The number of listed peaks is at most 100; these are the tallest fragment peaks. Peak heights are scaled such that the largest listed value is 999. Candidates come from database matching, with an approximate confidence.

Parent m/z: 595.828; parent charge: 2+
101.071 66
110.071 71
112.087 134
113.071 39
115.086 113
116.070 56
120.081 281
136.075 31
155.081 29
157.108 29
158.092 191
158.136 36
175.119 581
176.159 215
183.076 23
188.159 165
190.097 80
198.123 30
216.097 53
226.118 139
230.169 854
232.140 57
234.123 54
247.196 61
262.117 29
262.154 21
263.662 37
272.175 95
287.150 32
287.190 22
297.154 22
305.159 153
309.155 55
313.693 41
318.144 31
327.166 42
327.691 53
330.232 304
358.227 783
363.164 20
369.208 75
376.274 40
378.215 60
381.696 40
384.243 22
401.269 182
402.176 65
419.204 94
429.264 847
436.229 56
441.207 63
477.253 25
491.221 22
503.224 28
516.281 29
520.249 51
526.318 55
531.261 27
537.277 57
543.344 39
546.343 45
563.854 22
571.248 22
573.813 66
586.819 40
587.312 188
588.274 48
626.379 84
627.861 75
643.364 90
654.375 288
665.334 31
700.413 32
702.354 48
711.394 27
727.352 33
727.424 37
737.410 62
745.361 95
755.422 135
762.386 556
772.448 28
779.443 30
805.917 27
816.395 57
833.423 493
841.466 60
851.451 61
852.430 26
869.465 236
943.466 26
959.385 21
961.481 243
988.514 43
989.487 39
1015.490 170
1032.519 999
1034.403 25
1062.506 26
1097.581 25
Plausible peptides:
1) (+229.16)-QAPQTNFR: almost certain
Elemental formula: C49[13C]4H84N15[15N]O15 | Share of listed intensity explained: 67% | Precursor neutral mass: 1189.641 Da | Stretches of unproven order: none
Peak annotations:
  230.17 whole tag
  429.26 b2
  358.23 b1
  175.12 y1
  762.39 y6
  833.42 y7
  330.23 a1
  654.38 b4
  120.08 imm. F
  869.47 b6
  158.09 y1-NH3
  587.31 precursor-NH3++
  401.27 a2
  305.16 y2-NH3
  226.12 int(PQ)
  755.42 b5
  112.09 imm. R-NH3
  745.36 y6-NH3
  419.20 y3-NH3
  626.38 a4
  101.07 imm. Q
  441.21 int(PQTN)
  737.41 b5-H2O
  851.45 b6-H2O
  841.47 a6
  816.40 y7-NH3
  537.28 y4
  436.23 y3
  309.16 int(PQT-H2O)
  526.32 b3
  234.12 int(NF-CO)
  216.10 int(TN)
  520.25 y4-NH3
  588.27 int(PQTNF)
  327.17 int(PQT)
  381.70 y6++
  586.82 precursor-H2O++
  727.42 a5
  665.33 y5
  198.12 int(PQ-CO)
  262.12 int(NF)
  157.11 y1-H2O
  852.43 b6-NH3
  491.22 int(QTNF)
  297.15 int(APQ)
  363.16 int(TNF)

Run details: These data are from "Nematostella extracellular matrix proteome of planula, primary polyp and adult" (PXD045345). Material from Nematostella vectensis was analysed. Recorded for this sample: material: decellularized mesoglea (extracellular matrix). The protein sample was treated with trypsin for digestion. Acquisition was done on Q Exactive.